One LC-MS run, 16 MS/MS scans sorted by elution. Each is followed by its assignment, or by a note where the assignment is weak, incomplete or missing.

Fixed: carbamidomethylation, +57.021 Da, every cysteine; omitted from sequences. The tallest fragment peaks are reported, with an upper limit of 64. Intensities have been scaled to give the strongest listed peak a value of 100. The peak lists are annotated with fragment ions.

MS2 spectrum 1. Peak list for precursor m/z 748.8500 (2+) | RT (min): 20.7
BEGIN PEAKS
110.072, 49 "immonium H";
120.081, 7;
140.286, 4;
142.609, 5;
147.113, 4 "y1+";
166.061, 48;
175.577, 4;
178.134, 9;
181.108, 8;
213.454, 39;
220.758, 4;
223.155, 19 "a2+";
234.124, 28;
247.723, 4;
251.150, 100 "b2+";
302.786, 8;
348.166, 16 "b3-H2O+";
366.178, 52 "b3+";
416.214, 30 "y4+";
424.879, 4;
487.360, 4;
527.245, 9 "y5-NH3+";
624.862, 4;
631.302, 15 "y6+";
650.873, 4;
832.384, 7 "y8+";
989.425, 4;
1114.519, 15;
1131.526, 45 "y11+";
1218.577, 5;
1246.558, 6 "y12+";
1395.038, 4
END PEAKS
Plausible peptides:
1. IHDPTTSNSQGPDK	90%
Modified residues: none
Theoretical neutral mass: 1495.6903 Da
Order taken from the database: I1-H2, P4-T6, S7-N8, S9-Q10, G11-D13

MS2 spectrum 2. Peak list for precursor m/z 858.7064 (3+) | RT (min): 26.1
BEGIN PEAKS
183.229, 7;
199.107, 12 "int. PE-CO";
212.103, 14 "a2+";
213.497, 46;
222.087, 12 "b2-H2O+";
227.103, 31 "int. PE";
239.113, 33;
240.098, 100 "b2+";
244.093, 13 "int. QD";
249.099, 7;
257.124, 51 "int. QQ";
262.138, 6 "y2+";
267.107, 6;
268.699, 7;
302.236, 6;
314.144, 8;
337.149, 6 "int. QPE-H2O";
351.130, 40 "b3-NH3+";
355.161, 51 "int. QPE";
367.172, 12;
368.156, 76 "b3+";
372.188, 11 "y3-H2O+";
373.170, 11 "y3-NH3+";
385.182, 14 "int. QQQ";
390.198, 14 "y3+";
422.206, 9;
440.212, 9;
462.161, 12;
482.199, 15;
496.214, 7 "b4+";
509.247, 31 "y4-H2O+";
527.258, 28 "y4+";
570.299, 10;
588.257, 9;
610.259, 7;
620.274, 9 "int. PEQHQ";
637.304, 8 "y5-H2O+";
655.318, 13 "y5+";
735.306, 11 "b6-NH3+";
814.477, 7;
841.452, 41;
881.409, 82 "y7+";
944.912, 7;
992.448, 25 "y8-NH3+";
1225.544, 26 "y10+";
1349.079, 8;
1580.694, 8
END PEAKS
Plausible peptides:
1. [Gln->pyro-Glu]-QQQQQQDQPEQSEQPEQHQDK	90%
Modified residues: cyclisation to pyroglutamate on the N-terminus
Theoretical neutral mass: 2573.1015 Da
Order taken from the database: Q1-Q2, Q5-Q11, S12-Q14, P15-E16, D20-K21

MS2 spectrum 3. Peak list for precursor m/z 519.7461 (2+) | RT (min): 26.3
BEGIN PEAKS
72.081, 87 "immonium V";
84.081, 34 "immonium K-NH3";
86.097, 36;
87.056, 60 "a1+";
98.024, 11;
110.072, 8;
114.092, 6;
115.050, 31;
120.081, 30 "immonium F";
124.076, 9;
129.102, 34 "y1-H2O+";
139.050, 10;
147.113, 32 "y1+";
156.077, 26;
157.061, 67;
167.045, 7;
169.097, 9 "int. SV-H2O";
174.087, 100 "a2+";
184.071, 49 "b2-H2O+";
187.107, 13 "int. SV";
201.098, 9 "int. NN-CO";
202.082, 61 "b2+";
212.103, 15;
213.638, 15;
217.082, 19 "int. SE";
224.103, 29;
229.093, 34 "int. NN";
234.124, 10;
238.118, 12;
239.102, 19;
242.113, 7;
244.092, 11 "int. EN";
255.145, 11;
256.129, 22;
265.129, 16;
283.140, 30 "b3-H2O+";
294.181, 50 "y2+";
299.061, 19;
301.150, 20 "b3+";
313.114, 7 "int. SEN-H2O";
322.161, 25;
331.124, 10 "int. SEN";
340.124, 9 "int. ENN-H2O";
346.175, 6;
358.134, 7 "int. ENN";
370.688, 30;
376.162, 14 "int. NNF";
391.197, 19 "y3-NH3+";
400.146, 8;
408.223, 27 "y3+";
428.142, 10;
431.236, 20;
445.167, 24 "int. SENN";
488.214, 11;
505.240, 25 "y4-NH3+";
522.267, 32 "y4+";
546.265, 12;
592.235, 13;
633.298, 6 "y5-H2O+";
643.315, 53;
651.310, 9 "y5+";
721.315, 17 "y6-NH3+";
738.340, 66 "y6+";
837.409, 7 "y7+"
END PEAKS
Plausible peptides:
1. NSVSENNFK	99%
Modified residues: none
Theoretical neutral mass: 1037.4778 Da
Order taken from the database: N1-S2

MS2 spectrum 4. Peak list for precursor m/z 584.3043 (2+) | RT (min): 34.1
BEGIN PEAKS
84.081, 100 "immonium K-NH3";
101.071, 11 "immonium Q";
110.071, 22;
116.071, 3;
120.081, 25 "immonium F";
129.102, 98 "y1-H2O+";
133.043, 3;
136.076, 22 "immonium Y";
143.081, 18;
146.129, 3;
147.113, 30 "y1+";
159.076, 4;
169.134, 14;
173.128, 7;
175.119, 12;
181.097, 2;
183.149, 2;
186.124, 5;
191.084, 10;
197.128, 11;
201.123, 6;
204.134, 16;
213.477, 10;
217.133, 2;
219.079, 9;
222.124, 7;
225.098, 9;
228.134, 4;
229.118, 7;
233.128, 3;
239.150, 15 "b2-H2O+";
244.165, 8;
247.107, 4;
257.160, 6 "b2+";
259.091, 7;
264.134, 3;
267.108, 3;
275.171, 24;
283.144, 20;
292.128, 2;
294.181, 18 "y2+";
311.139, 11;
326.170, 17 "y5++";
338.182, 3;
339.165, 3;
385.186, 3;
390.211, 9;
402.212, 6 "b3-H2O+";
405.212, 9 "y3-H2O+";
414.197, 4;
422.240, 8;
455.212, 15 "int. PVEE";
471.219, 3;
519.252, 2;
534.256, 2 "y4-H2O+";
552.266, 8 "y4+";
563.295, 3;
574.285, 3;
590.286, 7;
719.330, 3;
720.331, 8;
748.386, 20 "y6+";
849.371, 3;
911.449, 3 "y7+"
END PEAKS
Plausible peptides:
1. KQYPVEEFK	99%
Modified residues: none
Theoretical neutral mass: 1166.5972 Da
Order taken from the database: K1-Q2

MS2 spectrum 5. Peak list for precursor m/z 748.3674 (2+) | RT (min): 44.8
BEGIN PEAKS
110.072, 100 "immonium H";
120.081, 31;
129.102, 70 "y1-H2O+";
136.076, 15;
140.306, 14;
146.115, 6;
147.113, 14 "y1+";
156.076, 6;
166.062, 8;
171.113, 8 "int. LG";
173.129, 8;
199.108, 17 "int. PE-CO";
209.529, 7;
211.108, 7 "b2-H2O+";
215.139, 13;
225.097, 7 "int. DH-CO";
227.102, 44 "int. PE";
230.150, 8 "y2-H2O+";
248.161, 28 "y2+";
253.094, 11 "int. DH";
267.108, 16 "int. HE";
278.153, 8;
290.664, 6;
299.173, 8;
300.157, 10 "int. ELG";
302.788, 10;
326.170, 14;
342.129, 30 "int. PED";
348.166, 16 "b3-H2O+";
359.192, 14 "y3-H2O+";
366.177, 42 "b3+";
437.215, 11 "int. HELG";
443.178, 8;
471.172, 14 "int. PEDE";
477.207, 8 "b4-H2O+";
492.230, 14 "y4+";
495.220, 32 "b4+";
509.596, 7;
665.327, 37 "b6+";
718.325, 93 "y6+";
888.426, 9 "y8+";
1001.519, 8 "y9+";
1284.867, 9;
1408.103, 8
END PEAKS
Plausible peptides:
1. LDHELGIPEDETK	99%
Modified residues: none
Theoretical neutral mass: 1494.7202 Da
Order taken from the database: L1-H3, P8-E9, D10-E11

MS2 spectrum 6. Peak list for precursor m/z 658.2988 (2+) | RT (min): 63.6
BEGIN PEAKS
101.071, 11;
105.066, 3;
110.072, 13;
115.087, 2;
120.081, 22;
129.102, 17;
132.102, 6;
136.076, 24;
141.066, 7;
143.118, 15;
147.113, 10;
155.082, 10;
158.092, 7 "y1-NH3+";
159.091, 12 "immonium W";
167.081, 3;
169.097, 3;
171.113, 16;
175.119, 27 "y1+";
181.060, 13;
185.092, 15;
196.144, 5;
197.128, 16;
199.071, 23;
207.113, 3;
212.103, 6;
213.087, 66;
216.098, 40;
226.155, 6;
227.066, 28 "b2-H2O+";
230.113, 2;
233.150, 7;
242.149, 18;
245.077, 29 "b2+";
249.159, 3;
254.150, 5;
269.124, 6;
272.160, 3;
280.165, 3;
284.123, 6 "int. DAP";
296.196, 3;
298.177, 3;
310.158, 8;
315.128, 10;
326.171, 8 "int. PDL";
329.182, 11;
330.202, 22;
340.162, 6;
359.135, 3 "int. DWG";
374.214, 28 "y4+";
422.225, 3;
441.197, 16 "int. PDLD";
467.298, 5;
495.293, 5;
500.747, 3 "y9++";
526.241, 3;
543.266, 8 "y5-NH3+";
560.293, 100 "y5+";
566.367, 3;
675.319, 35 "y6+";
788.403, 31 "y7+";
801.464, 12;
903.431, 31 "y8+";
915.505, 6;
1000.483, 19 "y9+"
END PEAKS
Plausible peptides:
1. EDAPDLDWGAAR	99%
Modified residues: none
Theoretical neutral mass: 1314.5840 Da
Order taken from the database: E1-D2, G9-A11

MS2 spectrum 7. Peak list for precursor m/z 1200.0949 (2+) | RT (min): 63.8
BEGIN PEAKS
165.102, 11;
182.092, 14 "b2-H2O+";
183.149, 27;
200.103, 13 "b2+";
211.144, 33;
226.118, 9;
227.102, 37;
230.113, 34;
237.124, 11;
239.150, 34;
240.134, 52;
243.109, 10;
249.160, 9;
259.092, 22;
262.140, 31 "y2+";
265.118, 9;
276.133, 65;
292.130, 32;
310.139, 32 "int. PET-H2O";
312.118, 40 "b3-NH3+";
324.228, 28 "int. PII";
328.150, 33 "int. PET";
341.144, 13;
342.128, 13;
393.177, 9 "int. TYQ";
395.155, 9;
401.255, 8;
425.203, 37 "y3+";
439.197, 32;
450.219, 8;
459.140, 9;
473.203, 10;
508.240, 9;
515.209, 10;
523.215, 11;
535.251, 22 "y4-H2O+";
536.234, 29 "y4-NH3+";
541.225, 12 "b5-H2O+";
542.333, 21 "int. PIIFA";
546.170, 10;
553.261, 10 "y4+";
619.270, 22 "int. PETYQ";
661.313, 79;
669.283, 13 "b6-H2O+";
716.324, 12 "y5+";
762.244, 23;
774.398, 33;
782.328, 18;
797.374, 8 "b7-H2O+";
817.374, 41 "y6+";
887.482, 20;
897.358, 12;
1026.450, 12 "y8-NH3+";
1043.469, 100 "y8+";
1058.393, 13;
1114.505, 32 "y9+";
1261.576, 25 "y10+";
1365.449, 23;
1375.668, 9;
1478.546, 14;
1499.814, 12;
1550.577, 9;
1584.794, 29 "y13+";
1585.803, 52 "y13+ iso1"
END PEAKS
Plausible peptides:
1. QAEETQKPIIFAPETYQYDK	99%
Modified residues: none
Theoretical neutral mass: 2398.1693 Da
Order taken from the database: Q1-A2, E3-K7, P8-I10, P13-E14, D19-K20

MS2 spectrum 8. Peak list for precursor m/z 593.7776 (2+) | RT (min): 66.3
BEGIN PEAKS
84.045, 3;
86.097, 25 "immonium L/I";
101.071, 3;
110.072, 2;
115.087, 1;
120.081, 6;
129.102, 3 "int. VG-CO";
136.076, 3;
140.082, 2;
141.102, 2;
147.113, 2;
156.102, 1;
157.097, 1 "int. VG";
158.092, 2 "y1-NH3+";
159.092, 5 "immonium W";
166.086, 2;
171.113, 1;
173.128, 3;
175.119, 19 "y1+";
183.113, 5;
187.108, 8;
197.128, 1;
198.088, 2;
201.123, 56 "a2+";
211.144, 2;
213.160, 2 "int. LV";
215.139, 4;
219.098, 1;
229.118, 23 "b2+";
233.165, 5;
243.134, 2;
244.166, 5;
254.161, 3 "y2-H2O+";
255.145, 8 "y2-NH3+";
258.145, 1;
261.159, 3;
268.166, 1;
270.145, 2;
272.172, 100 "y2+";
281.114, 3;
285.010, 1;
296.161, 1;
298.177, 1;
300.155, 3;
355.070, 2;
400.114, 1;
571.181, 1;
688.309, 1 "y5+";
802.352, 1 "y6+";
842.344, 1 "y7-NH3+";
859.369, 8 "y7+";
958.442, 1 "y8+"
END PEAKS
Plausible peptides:
1. DLVGNWDDPR	99%
Modified residues: none
Theoretical neutral mass: 1185.5415 Da
Order taken from the database: D1-L2, W6-D8

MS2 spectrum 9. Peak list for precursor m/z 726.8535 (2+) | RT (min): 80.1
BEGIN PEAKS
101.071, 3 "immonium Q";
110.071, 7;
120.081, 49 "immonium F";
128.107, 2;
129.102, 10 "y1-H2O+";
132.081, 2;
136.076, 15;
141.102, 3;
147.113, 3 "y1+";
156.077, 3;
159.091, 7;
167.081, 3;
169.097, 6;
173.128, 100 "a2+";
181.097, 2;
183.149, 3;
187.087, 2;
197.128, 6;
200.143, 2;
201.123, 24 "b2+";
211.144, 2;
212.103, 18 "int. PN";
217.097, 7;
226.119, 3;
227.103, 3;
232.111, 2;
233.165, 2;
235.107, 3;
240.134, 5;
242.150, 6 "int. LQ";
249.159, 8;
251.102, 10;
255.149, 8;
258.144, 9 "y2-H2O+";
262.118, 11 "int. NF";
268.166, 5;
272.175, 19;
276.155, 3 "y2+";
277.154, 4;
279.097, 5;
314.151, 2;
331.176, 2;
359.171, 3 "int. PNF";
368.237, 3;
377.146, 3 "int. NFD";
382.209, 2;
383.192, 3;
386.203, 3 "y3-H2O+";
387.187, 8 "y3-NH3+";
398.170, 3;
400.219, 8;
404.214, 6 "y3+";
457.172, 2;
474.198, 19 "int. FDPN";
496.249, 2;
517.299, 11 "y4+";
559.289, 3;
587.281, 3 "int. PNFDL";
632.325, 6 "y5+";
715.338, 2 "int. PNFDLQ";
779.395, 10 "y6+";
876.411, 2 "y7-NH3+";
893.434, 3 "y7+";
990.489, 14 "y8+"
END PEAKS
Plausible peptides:
1. SIFDPNFDLQEK	99%
Modified residues: none
Theoretical neutral mass: 1451.6933 Da
Order taken from the database: S1-I2, F3-D4

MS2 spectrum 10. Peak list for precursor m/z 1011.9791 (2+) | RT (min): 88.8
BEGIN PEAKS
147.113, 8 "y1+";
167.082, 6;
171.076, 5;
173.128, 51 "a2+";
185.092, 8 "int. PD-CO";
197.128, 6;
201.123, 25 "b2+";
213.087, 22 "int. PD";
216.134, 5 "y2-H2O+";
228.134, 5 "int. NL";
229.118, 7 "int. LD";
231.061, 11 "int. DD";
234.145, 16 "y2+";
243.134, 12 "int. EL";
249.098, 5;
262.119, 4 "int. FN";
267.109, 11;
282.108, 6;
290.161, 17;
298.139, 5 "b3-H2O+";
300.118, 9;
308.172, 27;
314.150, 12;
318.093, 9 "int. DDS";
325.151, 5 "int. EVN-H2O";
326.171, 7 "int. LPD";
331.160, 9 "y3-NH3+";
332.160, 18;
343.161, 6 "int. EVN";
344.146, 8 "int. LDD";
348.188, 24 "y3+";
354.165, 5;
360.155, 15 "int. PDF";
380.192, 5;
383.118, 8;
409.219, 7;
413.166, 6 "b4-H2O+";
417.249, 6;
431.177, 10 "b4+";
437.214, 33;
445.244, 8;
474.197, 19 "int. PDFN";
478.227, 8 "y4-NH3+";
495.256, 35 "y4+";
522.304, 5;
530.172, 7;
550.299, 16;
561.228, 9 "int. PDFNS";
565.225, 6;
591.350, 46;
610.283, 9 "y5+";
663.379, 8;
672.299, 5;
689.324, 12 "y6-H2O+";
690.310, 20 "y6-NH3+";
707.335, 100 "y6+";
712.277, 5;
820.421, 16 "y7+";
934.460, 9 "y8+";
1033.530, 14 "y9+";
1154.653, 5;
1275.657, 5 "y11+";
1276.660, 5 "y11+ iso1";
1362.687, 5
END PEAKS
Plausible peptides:
1. SLDDSTELEVNLPDFNSK	99%
Modified residues: none
Theoretical neutral mass: 2021.9429 Da
Order taken from the database: S1-L2, S5-E7, L8-E9

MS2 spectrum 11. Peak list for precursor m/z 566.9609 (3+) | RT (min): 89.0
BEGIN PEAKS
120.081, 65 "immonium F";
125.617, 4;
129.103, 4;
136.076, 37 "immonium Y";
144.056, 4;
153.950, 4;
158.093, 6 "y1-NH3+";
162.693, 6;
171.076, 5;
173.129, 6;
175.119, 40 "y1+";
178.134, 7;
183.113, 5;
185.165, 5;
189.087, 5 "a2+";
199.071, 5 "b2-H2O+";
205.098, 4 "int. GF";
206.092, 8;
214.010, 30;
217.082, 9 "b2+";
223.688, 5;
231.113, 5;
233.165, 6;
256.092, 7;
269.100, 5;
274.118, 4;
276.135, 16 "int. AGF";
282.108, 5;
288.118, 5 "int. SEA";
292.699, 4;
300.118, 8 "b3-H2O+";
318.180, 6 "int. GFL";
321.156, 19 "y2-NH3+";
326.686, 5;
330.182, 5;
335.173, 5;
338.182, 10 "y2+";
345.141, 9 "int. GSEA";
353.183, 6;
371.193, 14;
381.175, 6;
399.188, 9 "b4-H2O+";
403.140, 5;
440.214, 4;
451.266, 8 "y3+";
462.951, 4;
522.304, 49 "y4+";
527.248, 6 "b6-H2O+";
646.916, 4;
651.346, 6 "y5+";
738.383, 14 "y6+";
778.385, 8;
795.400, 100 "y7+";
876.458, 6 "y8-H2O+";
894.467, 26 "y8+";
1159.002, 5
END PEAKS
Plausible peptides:
1. ESTVAGFLVGSEALYR	99%
Modified residues: none
Theoretical neutral mass: 1697.8625 Da
Order taken from the database: E1-S2, T3-L8

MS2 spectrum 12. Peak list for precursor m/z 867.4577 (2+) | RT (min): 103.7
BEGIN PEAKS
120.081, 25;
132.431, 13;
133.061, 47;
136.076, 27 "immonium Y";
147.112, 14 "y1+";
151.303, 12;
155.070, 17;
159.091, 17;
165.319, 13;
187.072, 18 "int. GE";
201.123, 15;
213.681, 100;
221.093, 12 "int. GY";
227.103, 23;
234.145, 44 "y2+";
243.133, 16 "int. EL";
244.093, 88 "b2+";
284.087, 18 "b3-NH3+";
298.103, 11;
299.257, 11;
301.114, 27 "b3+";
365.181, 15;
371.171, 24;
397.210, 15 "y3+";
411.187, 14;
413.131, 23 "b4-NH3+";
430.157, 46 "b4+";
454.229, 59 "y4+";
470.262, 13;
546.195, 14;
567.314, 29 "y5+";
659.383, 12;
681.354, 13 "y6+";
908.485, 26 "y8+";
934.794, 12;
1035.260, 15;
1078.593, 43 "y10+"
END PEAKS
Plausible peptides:
1. DQGELIGILNNLGYSK	99%
Modified residues: none
Theoretical neutral mass: 1732.8996 Da
Order taken from the database: D1-Q2, G7-I8, L9-N10

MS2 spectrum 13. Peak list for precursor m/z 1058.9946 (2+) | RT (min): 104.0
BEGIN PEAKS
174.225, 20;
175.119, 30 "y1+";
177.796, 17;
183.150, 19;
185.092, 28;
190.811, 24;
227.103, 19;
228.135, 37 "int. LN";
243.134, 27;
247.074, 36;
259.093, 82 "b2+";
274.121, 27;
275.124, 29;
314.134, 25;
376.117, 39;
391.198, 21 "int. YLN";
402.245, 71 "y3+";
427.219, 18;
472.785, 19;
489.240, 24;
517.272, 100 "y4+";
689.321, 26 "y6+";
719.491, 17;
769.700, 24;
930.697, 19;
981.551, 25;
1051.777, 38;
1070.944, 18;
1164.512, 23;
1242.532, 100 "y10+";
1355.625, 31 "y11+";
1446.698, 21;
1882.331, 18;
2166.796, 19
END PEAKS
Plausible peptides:
1. EEYLNLLFENYGDDINR	90%
Modified residues: none
Theoretical neutral mass: 2115.9749 Da
Order taken from the database: Y3-L6, F8-Y11, G12-D13, I15-N16

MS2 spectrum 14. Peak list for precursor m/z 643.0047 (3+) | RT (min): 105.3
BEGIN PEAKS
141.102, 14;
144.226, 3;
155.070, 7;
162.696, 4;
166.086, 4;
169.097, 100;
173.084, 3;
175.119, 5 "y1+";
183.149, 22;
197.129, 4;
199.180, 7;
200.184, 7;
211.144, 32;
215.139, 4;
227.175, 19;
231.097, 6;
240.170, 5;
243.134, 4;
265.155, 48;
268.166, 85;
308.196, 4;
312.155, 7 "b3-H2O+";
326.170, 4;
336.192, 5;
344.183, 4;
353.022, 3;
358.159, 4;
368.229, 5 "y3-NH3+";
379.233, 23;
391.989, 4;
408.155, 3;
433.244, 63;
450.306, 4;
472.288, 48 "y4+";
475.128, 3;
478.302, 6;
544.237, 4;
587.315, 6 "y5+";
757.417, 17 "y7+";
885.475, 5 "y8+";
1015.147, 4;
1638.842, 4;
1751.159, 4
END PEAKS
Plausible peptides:
1. VTELLDELEQLGDSPIR	90%
Modified residues: none
Theoretical neutral mass: 1925.9946 Da
Order taken from the database: V1-E9, L11-G12, S14-I16

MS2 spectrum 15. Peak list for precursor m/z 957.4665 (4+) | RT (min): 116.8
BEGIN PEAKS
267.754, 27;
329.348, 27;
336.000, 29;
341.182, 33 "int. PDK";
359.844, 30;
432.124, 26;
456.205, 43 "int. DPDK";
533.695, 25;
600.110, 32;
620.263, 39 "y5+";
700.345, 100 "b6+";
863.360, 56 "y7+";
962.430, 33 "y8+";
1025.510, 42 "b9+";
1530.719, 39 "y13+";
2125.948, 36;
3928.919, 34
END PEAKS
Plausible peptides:
1. VMRPTDIPDVGLLCDLLWSDPDKDIVGWSENDR	60%
2. another sequence or form	40%

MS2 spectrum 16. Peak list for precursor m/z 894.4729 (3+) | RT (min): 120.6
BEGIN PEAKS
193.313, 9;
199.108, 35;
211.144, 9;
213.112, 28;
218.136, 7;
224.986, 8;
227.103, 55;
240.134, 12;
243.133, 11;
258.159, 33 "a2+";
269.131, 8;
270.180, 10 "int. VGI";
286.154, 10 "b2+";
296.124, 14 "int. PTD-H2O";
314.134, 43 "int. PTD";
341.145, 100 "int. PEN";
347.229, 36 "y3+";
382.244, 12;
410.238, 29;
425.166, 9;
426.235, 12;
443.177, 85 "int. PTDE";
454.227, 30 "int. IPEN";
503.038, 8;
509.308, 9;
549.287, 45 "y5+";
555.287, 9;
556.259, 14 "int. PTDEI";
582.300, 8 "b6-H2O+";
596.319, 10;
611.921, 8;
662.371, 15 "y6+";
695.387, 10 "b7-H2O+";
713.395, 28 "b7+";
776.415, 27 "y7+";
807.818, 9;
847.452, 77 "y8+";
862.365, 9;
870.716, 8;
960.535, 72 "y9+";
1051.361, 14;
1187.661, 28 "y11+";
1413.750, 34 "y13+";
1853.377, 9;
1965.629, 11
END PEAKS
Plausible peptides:
1. WVGTVGIPTDEIPENILANISDSLK	90%
Modified residues: none
Theoretical neutral mass: 2680.3960 Da
Order taken from the database: W1-V2, G3-I7, P8-I12, P13-E14, N15-I16, S21-D22, S23-K25

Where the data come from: Material from Saccharomyces cerevisiae was analysed. Baker's yeast strains (wild type, RPN4 deletion, and reduced-proteasome PRE1 promoter mutant) were exposed briefly to ethanol. The proteomes were compared to see how the ubiquitin-proteasome system and Rpn4 shape the ethanol stress response. The sample: medium: YPD. Proteolytic enzyme: trypsin. Data acquired on Q Exactive HF.